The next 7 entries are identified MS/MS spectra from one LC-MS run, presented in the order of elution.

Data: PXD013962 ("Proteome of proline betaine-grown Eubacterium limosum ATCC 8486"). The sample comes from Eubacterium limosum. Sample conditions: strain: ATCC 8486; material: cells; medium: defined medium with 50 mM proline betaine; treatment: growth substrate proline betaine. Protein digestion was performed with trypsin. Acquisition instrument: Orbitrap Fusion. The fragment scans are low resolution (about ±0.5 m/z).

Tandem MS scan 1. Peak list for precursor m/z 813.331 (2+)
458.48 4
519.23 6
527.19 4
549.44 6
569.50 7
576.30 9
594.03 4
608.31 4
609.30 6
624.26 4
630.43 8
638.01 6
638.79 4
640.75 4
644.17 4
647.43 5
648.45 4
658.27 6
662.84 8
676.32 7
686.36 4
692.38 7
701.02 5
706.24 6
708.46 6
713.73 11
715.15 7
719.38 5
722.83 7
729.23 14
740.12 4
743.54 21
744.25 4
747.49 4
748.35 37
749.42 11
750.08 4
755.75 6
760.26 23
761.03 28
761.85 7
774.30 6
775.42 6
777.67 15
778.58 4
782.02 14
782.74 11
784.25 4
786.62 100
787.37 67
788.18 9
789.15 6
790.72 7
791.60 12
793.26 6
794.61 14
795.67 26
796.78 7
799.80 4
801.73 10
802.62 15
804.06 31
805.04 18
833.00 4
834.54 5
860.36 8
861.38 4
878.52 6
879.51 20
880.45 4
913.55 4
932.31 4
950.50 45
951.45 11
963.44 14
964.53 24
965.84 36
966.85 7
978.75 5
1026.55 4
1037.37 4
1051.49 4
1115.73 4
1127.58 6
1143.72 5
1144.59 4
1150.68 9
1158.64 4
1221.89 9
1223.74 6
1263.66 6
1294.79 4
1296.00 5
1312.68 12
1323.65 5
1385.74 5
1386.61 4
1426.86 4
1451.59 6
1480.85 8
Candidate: EADC[Carbamidomethyl]SIAMGN[Deamidated]GSDAAR (98%)
Modified residues: carbamidomethylation on C4 and deamidation on N10
Identified fragments: 519.23 -> y5, 576.30 -> y6, 748.35 -> y8, 879.51 -> y9, 950.50 -> y10, 1150.68 -> y12, 713.73 -> y14^2, 676.32 -> b6, 747.49 -> b7, 878.52 -> b8, 1451.59 -> b15, 658.27 -> b6-H2O, 729.23 -> b7-H2O, 860.36 -> b8-H2O, 719.38 -> a7, 804.06 -> prec-H2O^2, 749.42 -> y8+i, 880.45 -> y9+i, 951.45 -> y10+i

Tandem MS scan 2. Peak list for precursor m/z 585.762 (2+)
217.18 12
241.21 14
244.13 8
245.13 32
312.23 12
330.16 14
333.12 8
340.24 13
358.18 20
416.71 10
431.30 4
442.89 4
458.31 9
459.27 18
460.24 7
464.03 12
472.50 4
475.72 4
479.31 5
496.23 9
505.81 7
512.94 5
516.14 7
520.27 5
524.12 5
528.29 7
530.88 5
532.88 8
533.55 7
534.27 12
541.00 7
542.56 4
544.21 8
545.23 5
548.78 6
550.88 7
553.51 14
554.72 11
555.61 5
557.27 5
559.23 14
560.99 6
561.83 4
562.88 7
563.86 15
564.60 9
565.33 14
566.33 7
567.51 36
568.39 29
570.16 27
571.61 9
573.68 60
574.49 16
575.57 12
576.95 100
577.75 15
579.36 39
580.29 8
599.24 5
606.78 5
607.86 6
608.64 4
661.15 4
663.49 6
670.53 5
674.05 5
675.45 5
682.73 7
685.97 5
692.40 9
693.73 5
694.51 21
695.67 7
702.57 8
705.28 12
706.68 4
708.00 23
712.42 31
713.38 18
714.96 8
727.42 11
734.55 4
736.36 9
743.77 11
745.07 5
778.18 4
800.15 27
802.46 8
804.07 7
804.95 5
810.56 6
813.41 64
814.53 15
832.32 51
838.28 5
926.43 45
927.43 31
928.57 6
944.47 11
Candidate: DQ[Deamidated]LTSEYGEK (95%)
Modified residues: deamidation on Q2
Identified fragments: 496.23 -> y4, 712.42 -> y6, 813.41 -> y7, 926.43 -> y8, 464.03 -> y8^2, 245.13 -> b2, 358.18 -> b3, 459.27 -> b4, 675.45 -> b6, 340.24 -> b3-H2O, 217.18 -> a2, 330.16 -> a3, 431.30 -> a4, 576.95 -> prec-H2O^2, 460.24 -> b4+i, 713.38 -> y6+i, 814.53 -> y7+i, 927.43 -> y8+i

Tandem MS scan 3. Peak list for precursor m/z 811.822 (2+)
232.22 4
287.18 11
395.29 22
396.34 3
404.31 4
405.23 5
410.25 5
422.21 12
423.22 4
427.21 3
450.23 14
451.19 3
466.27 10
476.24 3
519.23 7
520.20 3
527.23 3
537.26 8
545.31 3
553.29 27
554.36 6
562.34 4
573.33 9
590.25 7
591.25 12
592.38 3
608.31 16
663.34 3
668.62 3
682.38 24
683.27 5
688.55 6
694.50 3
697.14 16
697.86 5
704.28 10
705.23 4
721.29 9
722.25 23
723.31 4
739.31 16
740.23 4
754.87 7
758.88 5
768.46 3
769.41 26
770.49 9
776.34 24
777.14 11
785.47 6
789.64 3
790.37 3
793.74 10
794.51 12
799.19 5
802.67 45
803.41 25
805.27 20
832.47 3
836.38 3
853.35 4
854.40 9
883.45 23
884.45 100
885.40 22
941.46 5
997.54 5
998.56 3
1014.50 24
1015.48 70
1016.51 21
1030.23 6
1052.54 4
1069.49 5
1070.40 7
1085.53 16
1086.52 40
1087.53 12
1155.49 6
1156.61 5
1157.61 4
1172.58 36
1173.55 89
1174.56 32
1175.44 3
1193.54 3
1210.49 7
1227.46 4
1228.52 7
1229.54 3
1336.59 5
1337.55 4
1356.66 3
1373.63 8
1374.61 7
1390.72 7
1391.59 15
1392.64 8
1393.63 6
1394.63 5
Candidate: NDGYSAMN[Deamidated]SESAYGR (98%)
Modified residues: deamidation on N8
Identified fragments: 232.22 -> y2, 395.29 -> y3, 466.27 -> y4, 553.29 -> y5, 682.38 -> y6, 769.41 -> y7, 884.45 -> y8, 1015.48 -> y9, 1086.52 -> y10, 1173.55 -> y11, 1336.59 -> y12, 754.87 -> y14^2, 287.18 -> b3, 450.23 -> b4, 537.26 -> b5, 608.31 -> b6, 739.31 -> b7, 854.40 -> b8, 941.46 -> b9, 1070.40 -> b10, 1228.52 -> b12, 1391.59 -> b13, 997.54 -> y9-H2O, 1069.49 -> y10-NH3, 1155.49 -> y11-H2O, 519.23 -> b5-H2O, 590.25 -> b6-H2O, 591.25 -> b6-NH3, 721.29 -> b7-H2O, 722.25 -> b7-NH3, 836.38 -> b8-H2O, 1210.49 -> b12-H2O, 1373.63 -> b13-H2O, 422.21 -> a4, 802.67 -> prec-H2O^2, 396.34 -> y3+i, 451.19 -> b4+i, 554.36 -> y5+i, 592.38 -> b6-NH3+i, 683.27 -> y6+i, 723.31 -> b7-NH3+i, 740.23 -> b7+i, 770.49 -> y7+i, 885.40 -> y8+i, 998.56 -> y9-H2O+i, 1016.51 -> y9+i, 1087.53 -> y10+i, 1174.56 -> y11+i, 1229.54 -> b12+i, 1337.55 -> y12+i, 1392.64 -> b13+i

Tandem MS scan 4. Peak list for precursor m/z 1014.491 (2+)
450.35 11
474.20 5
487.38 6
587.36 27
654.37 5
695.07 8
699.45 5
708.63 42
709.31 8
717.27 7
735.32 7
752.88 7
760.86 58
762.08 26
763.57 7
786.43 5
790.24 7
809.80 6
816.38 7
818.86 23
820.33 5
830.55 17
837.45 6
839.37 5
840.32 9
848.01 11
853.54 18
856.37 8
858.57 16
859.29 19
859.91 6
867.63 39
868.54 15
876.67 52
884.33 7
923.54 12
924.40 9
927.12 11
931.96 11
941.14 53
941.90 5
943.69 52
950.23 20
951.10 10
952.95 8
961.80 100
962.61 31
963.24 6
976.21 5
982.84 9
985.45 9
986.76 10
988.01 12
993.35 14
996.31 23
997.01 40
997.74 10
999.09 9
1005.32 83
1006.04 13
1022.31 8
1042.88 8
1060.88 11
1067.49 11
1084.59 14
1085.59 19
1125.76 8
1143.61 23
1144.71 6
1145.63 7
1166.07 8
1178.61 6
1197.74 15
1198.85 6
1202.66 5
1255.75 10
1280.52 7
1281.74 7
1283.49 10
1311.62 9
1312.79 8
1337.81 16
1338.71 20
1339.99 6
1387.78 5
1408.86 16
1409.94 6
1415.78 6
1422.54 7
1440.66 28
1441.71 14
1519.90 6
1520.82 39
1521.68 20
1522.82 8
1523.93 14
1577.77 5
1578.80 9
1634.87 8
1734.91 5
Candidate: FQGGDNAGHTVINEHGVFK picked at isotope +1 (99%)
Modified residues: none
Identified fragments: 450.35 -> y4, 587.36 -> y5, 830.55 -> y7, 943.69 -> y8, 1143.61 -> y10, 1337.81 -> y12, 1408.86 -> y13, 848.01 -> y16^2, 876.67 -> y17^2, 884.33 -> b9, 985.45 -> b10, 1084.59 -> b11, 1311.62 -> b13, 1440.66 -> b14, 1577.77 -> b15, 1634.87 -> b16, 699.45 -> y6-NH3, 1125.76 -> y10-H2O, 1734.91 -> y17-NH3, 1067.49 -> b11-NH3, 856.37 -> a9, 867.63 -> b17^2 or y17-H2O^2, 1005.32 -> prec-H2O^2, 1144.71 -> y10+i, 1312.79 -> b13+i, 1409.94 -> y13+i, 1441.71 -> b14+i

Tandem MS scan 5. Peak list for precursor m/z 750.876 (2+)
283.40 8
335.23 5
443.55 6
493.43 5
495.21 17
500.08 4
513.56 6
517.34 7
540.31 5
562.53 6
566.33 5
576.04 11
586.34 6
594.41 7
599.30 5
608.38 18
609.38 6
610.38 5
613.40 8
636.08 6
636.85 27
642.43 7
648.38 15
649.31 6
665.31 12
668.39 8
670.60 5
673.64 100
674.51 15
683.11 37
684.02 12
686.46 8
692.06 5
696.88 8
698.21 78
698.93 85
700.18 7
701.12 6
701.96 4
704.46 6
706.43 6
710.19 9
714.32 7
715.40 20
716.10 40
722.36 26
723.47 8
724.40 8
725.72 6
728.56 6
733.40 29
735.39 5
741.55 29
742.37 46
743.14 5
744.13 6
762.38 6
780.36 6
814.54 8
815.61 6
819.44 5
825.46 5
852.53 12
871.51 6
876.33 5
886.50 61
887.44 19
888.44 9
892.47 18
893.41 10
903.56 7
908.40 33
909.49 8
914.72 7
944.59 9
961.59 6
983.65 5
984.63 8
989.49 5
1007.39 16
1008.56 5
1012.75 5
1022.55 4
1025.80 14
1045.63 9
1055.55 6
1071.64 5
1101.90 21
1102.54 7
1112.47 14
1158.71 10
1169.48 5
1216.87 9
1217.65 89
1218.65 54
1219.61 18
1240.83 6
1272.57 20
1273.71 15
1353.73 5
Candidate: GPKPLDEDMGEAIK picked at isotope +1 (99%)
Modified residues: none
Identified fragments: 517.34 -> y5, 648.38 -> y6, 892.47 -> y8, 1007.39 -> y9, 1217.65 -> y11, 673.64 -> y12^2, 722.36 -> y13^2, 493.43 -> b5, 608.38 -> b6, 852.53 -> b8, 1169.48 -> b11, 1353.73 -> b13, 989.49 -> y9-H2O, 495.21 -> y9-H2O^2, 1102.54 -> y10-H2O, 1022.55 -> b10-H2O, 741.55 -> prec-H2O^2, 649.31 -> y6+i, 893.41 -> y8+i, 1008.56 -> y9+i, 1218.65 -> y11+i

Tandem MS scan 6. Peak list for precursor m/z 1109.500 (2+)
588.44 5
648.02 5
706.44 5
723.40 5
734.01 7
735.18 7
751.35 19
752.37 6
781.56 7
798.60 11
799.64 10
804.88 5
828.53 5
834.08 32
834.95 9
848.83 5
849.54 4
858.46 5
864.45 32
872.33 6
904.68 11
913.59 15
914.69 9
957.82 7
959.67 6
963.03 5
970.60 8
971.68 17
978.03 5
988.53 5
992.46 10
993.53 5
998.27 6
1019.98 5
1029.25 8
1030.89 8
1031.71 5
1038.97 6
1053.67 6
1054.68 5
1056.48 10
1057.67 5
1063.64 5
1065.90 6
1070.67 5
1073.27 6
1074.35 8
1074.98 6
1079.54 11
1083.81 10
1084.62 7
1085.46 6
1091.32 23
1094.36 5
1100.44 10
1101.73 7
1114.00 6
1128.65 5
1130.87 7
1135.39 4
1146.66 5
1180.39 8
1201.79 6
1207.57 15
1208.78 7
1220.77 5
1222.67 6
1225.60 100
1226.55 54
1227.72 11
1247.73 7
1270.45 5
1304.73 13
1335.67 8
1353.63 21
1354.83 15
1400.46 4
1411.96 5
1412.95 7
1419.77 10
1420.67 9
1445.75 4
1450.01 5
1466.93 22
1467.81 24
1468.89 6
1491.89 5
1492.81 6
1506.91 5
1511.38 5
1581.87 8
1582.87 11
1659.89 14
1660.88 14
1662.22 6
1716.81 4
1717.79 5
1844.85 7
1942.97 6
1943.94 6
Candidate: YLDEDDIKPGTGDYEMVEK picked at isotope +1 (99%)
Modified residues: none
Identified fragments: 798.60 -> y6, 913.59 -> y7, 970.60 -> y8, 1225.60 -> y11, 1353.63 -> y12, 1466.93 -> y13, 734.01 -> y13^2, 1581.87 -> y14, 751.35 -> b6, 864.45 -> b7, 992.46 -> b8, 1146.66 -> b10, 1247.73 -> b11, 1304.73 -> b12, 1419.77 -> b13, 1582.87 -> b14, 1053.67 -> y9-H2O, 1207.57 -> y11-H2O, 1335.67 -> y12-H2O, 904.68 -> y16-H2O^2, 723.40 -> a6, 1100.44 -> prec-H2O^2, 752.37 -> b6+i, 914.69 -> y7+i, 993.53 -> b8+i, 1226.55 -> y11+i, 1420.67 -> b13+i, 1467.81 -> y13+i

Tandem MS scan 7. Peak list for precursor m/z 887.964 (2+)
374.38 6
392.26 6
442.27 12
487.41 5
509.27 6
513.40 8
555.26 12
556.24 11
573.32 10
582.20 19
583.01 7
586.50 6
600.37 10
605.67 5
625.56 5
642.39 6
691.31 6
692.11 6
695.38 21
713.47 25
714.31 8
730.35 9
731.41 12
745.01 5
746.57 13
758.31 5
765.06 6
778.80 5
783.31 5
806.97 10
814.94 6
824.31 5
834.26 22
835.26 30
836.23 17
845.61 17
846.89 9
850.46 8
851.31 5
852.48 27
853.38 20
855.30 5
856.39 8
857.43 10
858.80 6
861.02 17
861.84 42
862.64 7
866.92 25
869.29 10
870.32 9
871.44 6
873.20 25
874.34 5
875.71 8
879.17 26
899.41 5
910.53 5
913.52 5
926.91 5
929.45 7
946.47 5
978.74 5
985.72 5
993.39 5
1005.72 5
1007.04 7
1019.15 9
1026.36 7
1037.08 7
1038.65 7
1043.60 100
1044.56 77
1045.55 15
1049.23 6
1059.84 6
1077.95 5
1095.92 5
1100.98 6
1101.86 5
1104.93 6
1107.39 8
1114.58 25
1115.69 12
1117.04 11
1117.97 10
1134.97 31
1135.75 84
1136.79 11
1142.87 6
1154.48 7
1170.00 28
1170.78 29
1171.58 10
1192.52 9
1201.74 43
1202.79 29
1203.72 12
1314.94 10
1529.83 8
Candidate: C[Carbamidomethyl]VLSISAPTN[Deamidated]GSVQLAR picked at isotope +1 (90%)
Modified residues: carbamidomethylation on C1 and deamidation on N10
Identified fragments: 487.41 -> y4, 586.50 -> y5, 730.35 -> y7, 845.61 -> y8, 946.47 -> y9, 1043.60 -> y10, 1114.58 -> y11, 1201.74 -> y12, 573.32 -> b5, 731.41 -> b7, 442.27 -> b4-H2O, 555.26 -> b5-H2O, 642.39 -> b6-H2O, 713.47 -> y7-NH3 or b7-H2O, 1115.69 -> y11+i, 1202.79 -> y12+i